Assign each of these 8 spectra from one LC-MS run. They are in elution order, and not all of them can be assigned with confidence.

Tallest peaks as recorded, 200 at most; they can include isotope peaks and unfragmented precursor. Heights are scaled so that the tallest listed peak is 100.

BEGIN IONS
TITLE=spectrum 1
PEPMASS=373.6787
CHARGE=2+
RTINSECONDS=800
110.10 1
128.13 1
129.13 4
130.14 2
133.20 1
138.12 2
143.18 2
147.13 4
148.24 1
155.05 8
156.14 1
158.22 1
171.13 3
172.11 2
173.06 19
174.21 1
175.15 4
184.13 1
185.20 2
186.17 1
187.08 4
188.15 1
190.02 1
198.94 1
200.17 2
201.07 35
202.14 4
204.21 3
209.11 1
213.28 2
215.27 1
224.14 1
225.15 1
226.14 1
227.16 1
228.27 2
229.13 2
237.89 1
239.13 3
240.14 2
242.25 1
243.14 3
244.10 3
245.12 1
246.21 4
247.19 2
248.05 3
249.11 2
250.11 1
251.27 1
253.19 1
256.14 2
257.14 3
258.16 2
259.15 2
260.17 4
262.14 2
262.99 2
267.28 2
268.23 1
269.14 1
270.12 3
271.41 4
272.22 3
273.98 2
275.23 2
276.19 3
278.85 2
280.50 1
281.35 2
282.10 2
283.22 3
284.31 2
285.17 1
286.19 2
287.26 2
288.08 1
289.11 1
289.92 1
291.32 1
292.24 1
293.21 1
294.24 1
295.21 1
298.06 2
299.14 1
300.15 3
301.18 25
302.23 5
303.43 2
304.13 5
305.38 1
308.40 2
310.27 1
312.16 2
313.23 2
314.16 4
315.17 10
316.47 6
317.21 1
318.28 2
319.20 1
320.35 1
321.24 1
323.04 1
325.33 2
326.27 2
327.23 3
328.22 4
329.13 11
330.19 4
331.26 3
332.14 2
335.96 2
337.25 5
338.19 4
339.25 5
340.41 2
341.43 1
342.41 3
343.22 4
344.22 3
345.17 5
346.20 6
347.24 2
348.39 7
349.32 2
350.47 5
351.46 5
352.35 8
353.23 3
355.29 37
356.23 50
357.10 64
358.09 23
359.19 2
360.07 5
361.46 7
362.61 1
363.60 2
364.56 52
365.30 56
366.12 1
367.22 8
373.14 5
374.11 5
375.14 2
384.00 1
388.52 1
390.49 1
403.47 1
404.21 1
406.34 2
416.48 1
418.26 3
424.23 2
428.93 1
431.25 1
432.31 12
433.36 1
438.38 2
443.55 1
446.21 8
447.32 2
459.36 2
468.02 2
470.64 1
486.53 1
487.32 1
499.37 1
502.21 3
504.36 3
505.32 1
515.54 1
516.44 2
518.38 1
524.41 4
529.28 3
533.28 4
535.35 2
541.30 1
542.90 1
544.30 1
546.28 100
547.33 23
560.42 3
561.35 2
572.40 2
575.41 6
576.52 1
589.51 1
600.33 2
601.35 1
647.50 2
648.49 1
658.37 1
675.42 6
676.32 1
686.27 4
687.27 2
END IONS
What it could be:
#1 AENMPGK - 0.99
Elemental formula: C30H51N9O11S
Monoisotopic mass: 745.3429 Da
Precursor error: -0.0 ppm
Matched intensity: 32%
Species: Clostridioides difficile
Observed mass: 745.343 Da
Peak identities: y1-H2O 129.13 | y1 147.13 | a2 173.06 | b2 201.07 | y2 204.21 | y3-H2O 283.22 | y3 301.18 | b3 315.17 | precursor-H2O++ 364.56 | y4 432.31 | y4 isotope 433.36 | b4 446.21 | b4 isotope 447.32 | y5 546.28 | y5 isotope 547.33 | y6 675.42 | y6 isotope 676.32

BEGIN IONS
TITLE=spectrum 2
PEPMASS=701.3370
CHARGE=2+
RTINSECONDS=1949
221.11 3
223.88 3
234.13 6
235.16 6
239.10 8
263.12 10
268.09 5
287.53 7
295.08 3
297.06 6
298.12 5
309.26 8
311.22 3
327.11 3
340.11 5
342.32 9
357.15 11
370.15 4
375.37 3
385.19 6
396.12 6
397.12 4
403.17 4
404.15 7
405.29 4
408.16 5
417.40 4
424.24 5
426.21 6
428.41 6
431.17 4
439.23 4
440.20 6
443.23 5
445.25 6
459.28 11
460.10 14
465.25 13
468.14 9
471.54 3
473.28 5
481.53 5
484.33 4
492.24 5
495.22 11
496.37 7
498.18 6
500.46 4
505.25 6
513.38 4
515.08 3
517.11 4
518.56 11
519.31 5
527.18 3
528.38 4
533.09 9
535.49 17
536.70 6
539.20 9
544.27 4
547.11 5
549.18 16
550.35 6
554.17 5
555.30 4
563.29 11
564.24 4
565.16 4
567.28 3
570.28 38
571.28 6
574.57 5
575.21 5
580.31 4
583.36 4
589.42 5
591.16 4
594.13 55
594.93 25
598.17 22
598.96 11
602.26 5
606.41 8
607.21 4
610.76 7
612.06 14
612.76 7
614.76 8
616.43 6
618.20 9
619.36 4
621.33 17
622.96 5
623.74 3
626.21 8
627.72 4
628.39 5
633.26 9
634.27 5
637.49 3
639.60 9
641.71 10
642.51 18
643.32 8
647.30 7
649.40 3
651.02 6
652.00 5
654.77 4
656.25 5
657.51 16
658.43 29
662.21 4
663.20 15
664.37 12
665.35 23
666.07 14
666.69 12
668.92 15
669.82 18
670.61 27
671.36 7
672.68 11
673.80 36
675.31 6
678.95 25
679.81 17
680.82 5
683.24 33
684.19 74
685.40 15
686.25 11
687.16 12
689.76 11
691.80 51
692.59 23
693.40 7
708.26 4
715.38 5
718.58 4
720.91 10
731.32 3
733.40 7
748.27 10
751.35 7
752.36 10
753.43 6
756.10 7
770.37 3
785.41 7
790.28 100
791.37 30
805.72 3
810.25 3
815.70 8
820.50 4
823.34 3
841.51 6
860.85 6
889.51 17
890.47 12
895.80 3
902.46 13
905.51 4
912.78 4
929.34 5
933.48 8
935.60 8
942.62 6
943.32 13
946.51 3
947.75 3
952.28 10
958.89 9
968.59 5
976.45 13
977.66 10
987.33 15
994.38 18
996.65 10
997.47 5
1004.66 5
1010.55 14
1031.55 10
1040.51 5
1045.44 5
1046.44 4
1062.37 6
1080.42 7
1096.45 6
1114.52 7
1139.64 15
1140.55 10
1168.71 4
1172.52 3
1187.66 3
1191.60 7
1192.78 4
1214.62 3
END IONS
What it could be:
#1 YVYSVGGNQEASK - 0.90
Elemental formula: C61H92N16O22
Monoisotopic mass: 1400.6572 Da
Precursor error: +1.6 ppm
Matched intensity: 19%
Observed mass: 1400.659 Da
Peak identities: y2 234.13 | a2 235.16 | b2 263.12 | b3-H2O 408.16 | b3 426.21 | b4-H2O 495.22 | y11++ 570.28 | b5-H2O 594.13 | b5-H2O isotope 594.93 | y7 733.40 | y8 790.28 | y8 isotope 791.37 | y9 889.51 | y9 isotope 890.47 | y10 976.45 | y11 1139.64 | y11 isotope 1140.55

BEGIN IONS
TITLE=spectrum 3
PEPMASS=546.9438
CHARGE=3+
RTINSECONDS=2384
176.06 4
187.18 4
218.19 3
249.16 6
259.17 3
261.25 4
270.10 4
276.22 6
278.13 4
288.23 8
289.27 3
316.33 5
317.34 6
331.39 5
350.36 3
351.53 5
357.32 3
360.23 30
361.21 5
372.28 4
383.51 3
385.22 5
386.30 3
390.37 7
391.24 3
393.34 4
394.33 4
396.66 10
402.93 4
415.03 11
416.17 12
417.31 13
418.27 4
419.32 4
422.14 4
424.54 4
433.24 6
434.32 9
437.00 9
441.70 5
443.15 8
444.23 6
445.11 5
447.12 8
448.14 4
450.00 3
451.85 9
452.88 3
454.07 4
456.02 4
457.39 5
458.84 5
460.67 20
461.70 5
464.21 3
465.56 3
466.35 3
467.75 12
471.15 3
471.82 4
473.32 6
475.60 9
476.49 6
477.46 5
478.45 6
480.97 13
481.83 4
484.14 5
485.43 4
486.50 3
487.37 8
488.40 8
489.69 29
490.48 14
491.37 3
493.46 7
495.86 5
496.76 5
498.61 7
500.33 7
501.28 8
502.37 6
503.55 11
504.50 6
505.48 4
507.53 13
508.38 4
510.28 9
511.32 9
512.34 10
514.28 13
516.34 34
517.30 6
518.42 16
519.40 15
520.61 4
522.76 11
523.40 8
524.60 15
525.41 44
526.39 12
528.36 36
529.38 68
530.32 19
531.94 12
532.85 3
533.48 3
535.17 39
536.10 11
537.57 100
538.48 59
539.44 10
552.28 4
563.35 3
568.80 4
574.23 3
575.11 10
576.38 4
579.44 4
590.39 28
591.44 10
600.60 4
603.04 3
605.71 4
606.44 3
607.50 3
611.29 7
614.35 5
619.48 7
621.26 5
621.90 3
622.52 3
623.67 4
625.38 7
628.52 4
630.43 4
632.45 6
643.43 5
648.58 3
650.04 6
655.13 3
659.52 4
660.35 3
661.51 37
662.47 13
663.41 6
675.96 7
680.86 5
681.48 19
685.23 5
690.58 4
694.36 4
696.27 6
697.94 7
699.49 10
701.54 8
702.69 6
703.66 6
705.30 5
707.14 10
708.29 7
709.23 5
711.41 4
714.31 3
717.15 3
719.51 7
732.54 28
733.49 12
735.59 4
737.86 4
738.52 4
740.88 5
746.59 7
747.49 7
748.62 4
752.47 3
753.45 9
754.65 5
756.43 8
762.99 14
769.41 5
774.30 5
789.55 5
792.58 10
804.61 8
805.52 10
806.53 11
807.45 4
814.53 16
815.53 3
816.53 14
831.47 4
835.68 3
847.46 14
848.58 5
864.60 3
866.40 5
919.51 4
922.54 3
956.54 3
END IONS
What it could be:
#1 KSTPFASQMAAETAAK - 0.99
Elemental formula: C70H115N19O24S
Monoisotopic mass: 1637.8083 Da
Precursor error: +0.8 ppm
Matched intensity: 15%
Species: Clostridioides difficile
Observed mass: 1637.810 Da
Peak identities: y2 218.19 | b7++ 360.23 | y9++ 460.67 | b9-H2O++ 480.97 | b10-H2O++ 516.34 | b10++ 525.41 | y6 590.39 | y6 isotope 591.44 | b6 632.45 | y7 661.51 | y7 isotope 662.47 | y8 792.58 | b8 847.46 | b8 isotope 848.58

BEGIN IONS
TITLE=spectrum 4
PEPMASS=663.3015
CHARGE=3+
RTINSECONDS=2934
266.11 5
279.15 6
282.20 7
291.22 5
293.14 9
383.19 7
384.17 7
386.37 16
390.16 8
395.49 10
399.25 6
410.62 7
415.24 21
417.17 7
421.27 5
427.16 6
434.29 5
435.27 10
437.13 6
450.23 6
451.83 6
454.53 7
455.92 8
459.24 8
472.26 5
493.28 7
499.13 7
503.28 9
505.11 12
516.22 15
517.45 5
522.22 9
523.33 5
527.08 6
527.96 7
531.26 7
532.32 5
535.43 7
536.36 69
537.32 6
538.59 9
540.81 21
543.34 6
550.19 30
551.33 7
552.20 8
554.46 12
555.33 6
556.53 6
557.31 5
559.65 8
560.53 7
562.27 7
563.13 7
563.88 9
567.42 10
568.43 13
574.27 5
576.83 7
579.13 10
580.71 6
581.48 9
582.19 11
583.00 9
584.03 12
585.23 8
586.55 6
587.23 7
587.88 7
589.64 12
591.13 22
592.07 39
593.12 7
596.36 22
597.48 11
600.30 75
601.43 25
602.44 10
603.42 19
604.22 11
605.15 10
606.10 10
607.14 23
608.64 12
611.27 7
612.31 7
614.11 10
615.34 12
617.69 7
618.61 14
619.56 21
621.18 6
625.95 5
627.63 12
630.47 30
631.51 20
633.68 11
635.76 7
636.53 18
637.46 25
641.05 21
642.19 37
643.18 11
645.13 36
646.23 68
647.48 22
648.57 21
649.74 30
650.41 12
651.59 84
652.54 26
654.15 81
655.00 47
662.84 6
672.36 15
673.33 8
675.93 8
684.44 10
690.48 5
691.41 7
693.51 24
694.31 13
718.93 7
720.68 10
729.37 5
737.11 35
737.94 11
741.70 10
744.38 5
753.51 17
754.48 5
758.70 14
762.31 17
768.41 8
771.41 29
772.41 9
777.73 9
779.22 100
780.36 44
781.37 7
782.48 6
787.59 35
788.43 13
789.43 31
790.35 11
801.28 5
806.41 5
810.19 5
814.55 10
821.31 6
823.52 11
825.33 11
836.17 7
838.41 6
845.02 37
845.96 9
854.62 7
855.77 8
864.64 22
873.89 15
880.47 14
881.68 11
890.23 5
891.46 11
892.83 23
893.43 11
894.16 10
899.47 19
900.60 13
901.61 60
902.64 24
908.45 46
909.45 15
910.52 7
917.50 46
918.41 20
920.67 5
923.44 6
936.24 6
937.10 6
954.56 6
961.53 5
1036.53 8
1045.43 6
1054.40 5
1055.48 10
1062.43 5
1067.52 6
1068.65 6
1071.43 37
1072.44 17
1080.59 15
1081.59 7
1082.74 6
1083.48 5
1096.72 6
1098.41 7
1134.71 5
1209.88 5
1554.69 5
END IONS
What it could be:
#1 VSIDTSSVQYENDDLM(ox)R - 0.99
Elemental formula: C81H130N22O34S
Monoisotopic mass: 1986.8841 Da
Precursor error: -0.7 ppm
Matched intensity: 35%
Observed mass: 1986.883 Da
Peak identities: b3-H2O 282.20 | b8-H2O++ 386.37 | y6++ 390.16 | b8++ 395.49 | b4 415.24 | y3 435.27 | b5 516.22 | y8++ 536.36 | b10++ 540.81 | y4 550.19 | y4 isotope 551.33 | y9++ 600.30 | y10++ 649.74 | b7-H2O 672.36 | b7-H2O isotope 673.33 | y11++ 693.51 | y12++ 737.11 | y6-NH3 762.31 | b8-H2O 771.41 | b8-H2O isotope 772.41 | y6 779.22 | y6 isotope 780.36 | y13++ 787.59 | b8 789.43 | b8 isotope 790.35 | y14++ 845.02 | b9-H2O 899.47 | b9-H2O isotope 900.60 | y15++ 901.61 | y7 908.45 | y7 isotope 909.45 | b9 917.50 | b9 isotope 918.41 | y8 1071.43 | y8 isotope 1072.44 | b10 1080.59 | b10 isotope 1081.59

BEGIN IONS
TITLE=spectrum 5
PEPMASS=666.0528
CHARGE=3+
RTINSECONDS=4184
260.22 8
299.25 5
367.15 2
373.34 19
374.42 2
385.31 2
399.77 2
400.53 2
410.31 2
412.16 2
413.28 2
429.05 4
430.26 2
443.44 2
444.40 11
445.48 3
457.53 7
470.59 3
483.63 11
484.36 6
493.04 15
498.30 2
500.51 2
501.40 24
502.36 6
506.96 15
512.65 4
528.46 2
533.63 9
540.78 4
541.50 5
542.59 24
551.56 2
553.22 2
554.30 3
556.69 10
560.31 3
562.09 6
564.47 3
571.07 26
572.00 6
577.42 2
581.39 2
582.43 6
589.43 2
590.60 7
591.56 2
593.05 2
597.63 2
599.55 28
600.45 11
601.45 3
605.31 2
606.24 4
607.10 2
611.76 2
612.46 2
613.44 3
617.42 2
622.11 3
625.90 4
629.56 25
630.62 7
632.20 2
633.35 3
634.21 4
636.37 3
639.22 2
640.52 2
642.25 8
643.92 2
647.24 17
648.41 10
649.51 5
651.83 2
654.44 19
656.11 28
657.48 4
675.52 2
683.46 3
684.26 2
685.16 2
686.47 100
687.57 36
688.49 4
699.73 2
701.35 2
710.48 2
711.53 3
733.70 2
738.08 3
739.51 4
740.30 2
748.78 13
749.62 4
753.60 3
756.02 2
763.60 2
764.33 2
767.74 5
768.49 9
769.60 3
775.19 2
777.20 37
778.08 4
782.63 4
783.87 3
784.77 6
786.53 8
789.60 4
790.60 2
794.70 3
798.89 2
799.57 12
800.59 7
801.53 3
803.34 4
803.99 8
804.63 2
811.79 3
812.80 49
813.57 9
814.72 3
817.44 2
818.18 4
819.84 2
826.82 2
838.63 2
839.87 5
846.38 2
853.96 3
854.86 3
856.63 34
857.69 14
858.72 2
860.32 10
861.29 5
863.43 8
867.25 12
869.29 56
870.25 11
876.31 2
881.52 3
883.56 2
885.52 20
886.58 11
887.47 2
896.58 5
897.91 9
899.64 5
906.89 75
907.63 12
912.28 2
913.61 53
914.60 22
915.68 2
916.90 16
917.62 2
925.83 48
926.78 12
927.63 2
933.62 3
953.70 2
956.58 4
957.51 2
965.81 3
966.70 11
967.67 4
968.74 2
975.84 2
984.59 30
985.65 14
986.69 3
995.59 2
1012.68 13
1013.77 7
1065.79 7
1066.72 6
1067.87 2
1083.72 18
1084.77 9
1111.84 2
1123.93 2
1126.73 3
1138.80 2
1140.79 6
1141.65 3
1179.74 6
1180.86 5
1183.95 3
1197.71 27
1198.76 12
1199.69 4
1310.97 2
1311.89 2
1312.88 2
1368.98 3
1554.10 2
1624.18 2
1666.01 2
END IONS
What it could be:
#1 ALSGTAVDAVVVGGIGQGAIIK - 0.98
Elemental formula: C88H154N24O28
Monoisotopic mass: 1995.1364 Da
Precursor error: +0.1 ppm
Matched intensity: 64%
Species: Clostridioides difficile
Observed mass: 1995.137 Da
Peak identities: y2 260.22 | y3 373.34 | y3 isotope 374.42 | y4 444.40 | y4 isotope 445.48 | b11++ 493.04 | y5 501.40 | y5 isotope 502.36 | y11++ 506.96 | b12-H2O++ 533.63 | b12++ 542.59 | y12++ 556.69 | b13++ 571.07 | b7-H2O 582.43 | b14++ 599.55 | y6-NH3 612.46 | y6 629.56 | y6 isotope 630.62 | b15++ 656.11 | y7 686.47 | y7 isotope 687.57 | y16++ or b17++ 748.78 | b18++ 777.20 | b9 786.53 | y8 799.57 | y8 isotope 800.59 | b19++ 812.80 | y9 856.63 | y9 isotope 857.69 | b20-H2O++ 860.32 | y19++ 863.43 | b20++ 869.29 | b10 885.52 | b10 isotope 886.58 | y10-NH3 896.58 | y20++ 906.89 | y10 913.61 | y10 isotope 914.60 | b21++ 925.83 | b11 984.59 | b11 isotope 985.65 | y11 1012.68 | y11 isotope 1013.77 | b12 1083.72 | b12 isotope 1084.77 | b14-H2O 1179.74 | b14-H2O isotope 1180.86 | b14 1197.71 | b14 isotope 1198.76

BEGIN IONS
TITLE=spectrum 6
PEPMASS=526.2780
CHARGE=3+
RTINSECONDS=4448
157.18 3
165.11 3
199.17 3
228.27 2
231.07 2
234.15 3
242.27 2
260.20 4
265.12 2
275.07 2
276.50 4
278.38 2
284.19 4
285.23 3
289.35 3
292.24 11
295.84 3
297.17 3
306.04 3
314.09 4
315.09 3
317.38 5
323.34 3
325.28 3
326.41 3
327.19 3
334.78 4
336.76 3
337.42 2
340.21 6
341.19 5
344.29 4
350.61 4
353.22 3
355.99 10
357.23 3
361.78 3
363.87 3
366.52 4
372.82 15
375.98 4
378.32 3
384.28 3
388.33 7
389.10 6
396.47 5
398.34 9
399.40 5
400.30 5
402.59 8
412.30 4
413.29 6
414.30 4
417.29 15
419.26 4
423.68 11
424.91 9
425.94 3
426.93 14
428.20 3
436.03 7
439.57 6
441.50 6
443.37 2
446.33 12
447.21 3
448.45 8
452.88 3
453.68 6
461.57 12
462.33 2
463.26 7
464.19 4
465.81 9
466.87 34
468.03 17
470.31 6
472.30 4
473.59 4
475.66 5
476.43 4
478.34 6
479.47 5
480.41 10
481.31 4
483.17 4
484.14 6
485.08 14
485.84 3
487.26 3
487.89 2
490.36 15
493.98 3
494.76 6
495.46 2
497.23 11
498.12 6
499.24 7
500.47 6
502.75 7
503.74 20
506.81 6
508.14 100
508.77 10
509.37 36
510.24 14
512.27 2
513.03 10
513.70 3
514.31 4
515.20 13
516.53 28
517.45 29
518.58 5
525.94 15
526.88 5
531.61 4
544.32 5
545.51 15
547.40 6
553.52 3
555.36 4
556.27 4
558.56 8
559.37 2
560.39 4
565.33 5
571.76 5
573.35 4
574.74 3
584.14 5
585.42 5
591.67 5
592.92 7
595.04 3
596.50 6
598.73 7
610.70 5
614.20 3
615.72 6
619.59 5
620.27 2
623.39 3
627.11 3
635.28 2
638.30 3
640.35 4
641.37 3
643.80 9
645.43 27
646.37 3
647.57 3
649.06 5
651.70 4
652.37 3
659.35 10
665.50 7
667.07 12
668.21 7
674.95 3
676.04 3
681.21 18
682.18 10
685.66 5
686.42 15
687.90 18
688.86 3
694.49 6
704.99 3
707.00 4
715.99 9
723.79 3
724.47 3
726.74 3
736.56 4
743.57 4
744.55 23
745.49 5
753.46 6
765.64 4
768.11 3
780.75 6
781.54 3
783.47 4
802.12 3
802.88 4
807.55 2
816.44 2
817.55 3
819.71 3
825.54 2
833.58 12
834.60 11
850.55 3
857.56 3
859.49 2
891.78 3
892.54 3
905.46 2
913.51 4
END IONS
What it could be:
#1 QTDLDLFVEQAGLK - 0.90
Elemental formula: C70H113N17O24
Monoisotopic mass: 1575.8144 Da
Precursor error: -1.4 ppm
Matched intensity: 16%
Species: Clostridioides difficile
Observed mass: 1575.812 Da
Peak identities: y7++ 372.82 | y4 388.33 | b7++ 417.29 | y8++ 446.33 | b8++ 466.87 | y5 516.53 | b5 573.35 | y6 645.43 | y6 isotope 646.37 | b12++ 659.35 | b6 686.42 | b13++ or y13-H2O++ 715.99 | y7 744.55 | y7 isotope 745.49 | b7 833.58

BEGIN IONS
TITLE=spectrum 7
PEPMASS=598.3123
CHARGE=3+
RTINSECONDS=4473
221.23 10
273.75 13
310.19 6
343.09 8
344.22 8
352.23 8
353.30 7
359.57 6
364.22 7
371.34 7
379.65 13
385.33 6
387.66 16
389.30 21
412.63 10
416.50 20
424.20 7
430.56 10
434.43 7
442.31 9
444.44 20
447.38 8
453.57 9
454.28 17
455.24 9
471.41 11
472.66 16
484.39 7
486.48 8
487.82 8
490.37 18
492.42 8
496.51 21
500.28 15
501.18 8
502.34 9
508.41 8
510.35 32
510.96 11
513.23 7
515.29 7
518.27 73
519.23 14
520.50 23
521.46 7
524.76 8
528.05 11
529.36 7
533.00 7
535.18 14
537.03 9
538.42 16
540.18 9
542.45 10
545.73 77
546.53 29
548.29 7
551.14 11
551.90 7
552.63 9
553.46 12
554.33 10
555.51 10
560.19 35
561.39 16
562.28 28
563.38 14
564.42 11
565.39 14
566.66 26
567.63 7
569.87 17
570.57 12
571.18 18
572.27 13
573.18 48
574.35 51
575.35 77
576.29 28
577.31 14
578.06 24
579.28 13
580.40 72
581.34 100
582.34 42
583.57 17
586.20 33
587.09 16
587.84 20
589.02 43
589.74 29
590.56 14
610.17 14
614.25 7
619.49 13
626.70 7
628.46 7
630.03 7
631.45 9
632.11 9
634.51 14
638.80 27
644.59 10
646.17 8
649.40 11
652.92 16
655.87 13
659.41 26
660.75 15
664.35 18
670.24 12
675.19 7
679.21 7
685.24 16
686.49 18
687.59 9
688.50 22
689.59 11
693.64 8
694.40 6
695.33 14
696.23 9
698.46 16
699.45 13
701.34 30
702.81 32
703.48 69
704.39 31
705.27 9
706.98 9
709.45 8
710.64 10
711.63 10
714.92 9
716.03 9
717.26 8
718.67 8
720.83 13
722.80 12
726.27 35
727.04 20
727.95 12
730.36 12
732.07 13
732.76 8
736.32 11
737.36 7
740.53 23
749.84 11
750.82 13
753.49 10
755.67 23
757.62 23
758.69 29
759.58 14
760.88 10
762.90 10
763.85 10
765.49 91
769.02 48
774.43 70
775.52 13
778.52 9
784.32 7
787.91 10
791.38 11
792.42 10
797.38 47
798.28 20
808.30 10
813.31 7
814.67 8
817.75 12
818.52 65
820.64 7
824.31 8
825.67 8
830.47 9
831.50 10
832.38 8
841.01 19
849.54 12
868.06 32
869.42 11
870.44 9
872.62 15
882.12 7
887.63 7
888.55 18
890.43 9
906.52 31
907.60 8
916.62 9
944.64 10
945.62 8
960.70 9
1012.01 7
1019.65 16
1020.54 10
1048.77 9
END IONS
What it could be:
#1 SIM(ox)GIMSLGLAQGEELK - 0.50
#2 SIMGIM(ox)SLGLAQGEELK - 0.50
Too few site-determining ions to place the modification firmly.
Species: Clostridioides difficile
Observed mass: 1791.915 Da
Peak identities, taking the likeliest candidate: y6++ 352.23 | y3-H2O 371.34 | y3 389.30 | y8++ 444.44 | b5-H2O or y4-H2O 500.28 | b10++ 510.35 | y4 or b5 518.27 | y10++ 529.36 | b11++ 545.73 | y11++ 573.18 | y5 575.35 | y5 isotope 576.29 | b6 649.40 | b14++ 702.81 | y6 703.48 | y6 isotope 704.39 | b7 736.32 | y7 774.43 | y7 isotope 775.52 | y15++ 797.38 | b8 849.54 | y8 887.63 | b9 906.52 | b9 isotope 907.60 | b10 1019.65 | b10 isotope 1020.54

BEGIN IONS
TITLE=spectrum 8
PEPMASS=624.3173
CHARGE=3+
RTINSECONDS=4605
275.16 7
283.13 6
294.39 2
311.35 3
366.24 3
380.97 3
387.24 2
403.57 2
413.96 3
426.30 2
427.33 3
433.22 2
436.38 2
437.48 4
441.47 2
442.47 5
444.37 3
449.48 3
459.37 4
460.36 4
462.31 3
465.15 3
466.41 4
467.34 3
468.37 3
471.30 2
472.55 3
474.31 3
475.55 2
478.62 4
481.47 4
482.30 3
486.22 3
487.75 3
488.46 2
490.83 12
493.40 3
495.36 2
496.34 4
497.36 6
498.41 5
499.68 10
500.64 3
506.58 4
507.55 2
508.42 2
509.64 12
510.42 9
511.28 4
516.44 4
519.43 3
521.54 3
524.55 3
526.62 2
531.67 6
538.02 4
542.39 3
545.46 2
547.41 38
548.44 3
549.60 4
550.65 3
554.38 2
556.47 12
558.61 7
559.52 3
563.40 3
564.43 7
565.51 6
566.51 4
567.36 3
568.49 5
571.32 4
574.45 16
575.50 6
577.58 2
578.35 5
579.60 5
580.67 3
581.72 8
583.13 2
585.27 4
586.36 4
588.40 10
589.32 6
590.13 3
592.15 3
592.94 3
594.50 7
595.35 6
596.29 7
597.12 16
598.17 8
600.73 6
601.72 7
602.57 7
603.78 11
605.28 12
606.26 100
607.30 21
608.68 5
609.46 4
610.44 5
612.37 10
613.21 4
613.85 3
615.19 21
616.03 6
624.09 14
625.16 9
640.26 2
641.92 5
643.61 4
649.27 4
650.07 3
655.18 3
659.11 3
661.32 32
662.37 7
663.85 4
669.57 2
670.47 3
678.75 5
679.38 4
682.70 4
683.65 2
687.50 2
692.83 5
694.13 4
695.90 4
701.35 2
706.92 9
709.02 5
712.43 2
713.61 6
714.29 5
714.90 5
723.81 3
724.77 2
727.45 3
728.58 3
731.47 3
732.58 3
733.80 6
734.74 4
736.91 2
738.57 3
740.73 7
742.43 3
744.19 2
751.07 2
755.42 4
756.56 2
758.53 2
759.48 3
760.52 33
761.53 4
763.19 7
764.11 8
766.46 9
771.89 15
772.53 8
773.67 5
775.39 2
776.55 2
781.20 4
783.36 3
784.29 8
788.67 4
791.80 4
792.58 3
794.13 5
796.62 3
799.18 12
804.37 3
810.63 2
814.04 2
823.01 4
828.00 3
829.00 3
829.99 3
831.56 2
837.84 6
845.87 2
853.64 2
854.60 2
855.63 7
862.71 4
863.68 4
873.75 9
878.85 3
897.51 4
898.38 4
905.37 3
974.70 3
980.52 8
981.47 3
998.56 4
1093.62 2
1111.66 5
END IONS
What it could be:
#1 FYDASEALTLVSDIAGAK - 0.99
Elemental formula: C84H131N19O29
Monoisotopic mass: 1869.9360 Da
Precursor error: -3.2 ppm
Matched intensity: 31%
Species: Clostridioides difficile
Observed mass: 1869.930 Da
Peak identities: b3 426.30 | b9-H2O++ 490.83 | b9++ 499.68 | b10-H2O++ 547.41 | b10++ or y6-H2O 556.47 | y6 574.45 | y6 isotope 575.50 | b11-H2O++ 597.12 | b11++ 606.26 | y7 661.32 | y7 isotope 662.37 | b13++ 706.92 | y8 760.52 | y8 isotope 761.53 | b7-H2O 766.46 | b15++ 799.18 | y9 873.75 | b8 897.51 | b9-H2O 980.52 | b9-H2O isotope 981.47 | b9 998.56 | b10 1111.66

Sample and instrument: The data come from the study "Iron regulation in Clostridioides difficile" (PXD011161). Material from Clostridioides difficile 050-P50-2011 was analysed. Enzymatic digestion was performed using trypsin. For these measurements the instrument was LTQ Orbitrap Elite and fragmentation was done by CID. Fragment m/z values are accurate only to about 0.5.